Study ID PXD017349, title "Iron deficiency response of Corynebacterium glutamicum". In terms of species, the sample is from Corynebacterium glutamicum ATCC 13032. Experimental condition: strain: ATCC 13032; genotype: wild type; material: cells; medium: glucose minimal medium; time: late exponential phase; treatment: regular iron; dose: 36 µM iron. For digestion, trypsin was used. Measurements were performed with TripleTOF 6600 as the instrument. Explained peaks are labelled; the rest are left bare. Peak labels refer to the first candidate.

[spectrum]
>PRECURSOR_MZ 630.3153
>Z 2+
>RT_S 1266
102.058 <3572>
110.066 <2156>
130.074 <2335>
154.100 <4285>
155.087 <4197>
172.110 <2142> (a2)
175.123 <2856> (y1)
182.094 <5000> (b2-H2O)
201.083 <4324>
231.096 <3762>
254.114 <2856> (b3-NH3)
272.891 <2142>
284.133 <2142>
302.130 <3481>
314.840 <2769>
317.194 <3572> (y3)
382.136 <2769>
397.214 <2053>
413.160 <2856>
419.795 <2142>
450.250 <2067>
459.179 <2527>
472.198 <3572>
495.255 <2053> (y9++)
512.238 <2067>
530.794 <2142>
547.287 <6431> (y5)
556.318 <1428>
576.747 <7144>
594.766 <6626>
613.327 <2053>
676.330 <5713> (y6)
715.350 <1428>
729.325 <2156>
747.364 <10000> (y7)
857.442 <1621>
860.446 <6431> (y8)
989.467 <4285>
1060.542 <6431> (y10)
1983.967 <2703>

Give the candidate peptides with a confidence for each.
QAAEIAETEAAR
Confidence: 0.99
Lower-ranked matches: none found